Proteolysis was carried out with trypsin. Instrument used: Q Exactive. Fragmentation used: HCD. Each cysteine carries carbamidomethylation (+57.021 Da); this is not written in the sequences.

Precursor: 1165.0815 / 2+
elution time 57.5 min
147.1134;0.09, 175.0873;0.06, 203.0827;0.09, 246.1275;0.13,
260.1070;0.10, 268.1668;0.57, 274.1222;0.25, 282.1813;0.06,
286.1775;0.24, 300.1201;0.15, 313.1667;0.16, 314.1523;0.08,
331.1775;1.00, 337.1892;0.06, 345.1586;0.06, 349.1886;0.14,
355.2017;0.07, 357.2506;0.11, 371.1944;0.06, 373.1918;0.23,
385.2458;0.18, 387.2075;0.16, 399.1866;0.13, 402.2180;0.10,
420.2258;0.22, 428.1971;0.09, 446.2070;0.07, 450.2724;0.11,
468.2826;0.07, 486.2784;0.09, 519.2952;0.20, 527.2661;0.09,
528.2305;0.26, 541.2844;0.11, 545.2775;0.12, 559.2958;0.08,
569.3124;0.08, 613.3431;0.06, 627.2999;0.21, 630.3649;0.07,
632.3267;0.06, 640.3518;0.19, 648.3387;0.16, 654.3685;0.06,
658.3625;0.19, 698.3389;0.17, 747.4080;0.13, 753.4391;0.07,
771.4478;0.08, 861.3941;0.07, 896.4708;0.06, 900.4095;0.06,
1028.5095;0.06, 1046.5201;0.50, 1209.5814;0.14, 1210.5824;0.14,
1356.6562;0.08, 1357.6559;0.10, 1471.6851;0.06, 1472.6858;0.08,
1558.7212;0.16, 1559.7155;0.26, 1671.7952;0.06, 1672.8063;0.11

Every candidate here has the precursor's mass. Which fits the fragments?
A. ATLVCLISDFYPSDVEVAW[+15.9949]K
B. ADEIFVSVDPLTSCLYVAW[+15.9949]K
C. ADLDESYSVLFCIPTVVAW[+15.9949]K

The answer is A. Matched b and y ion counts: 17 for A, 4 for B and 4 for C.

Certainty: fairly confident
Annotation:
147.11 → y(1)
246.13 → CL-CO internal
260.11 → VC internal
268.17 → b(3)-H2O
274.12 → CL internal
286.18 → b(3)
300.12 → PSD internal
331.18 → y(2)-H2O
349.19 → y(2)
357.25 → a(4)
373.19 → LVC internal
385.25 → b(4)
387.21 → CLI internal
399.19 → PSDV internal
402.22 → y(3)-H2O
420.23 → y(3)
486.28 → LVCL internal
519.30 → y(4)
527.27 → b(5)-H2O
528.23 → PSDVE internal
545.28 → b(5)
627.30 → PSDVEV internal
630.36 → a(6)
640.35 → b(6)-H2O
648.34 → y(5)
658.36 → b(6)
747.41 → y(6)
753.44 → b(7)-H2O
771.45 → b(7)
1028.51 → y(9)-H2O
1046.52 → y(9)
1209.58 → y(10)
1210.58 → y(10) M+1
1356.66 → y(11)
1357.66 → y(11) M+1
1471.69 → y(12)
1472.69 → y(12) M+1
1558.72 → y(13)
1559.72 → y(13) M+1
1671.80 → y(14)
1672.81 → y(14) M+1